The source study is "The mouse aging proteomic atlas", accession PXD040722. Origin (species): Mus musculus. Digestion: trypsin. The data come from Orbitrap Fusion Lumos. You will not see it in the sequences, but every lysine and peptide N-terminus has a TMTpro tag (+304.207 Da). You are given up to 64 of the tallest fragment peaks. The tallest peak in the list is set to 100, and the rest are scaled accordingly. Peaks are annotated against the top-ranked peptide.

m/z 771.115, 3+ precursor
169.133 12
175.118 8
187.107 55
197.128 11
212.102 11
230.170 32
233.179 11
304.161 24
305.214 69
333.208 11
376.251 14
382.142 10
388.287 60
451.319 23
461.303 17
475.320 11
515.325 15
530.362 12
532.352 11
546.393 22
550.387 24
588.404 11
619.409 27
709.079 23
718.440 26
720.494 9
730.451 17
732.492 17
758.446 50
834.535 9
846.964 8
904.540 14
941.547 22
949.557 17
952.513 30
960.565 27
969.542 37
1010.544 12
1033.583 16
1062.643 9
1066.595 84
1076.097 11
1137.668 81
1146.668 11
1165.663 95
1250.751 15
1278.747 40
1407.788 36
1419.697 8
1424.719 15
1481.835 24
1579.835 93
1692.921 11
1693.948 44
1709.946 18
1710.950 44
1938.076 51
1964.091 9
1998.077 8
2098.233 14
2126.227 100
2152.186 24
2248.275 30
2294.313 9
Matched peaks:
ion	m/z
y2 +PA	187.107
y3 +K	619.409
y4 +L	732.492
y6 +GD	904.540
y7 +E	1033.583
y8 +I	1146.668
b1 +A	376.251
b2 +R	532.352
b4 +PE	758.446
b6 +PN	969.542
b7 +P	1066.595
b8 +V	1165.663
b9 +I	1278.747
b10 +E	1407.788
b12 +GD	1579.835
b13 +L	1692.921
b13(2+)	846.964
b2-NH3	515.325
b6-NH3	952.513
a4	730.451
a6	941.547
a8	1137.668
a9	1250.751
int(GDLK)	718.440
cleaved tag	305.214
Proposed sequence: ARPEPNPVIEGDLKPA (99%)
PTMs: only the fixed ones | Elemental formula: C91[13C]14H173N23[15N]4O30 | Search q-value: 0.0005 | Species: Mus musculus | Observed mass: 2310.323 Da | Order taken from the database: P3-E4, P5-N6, G11-D12, P15-A16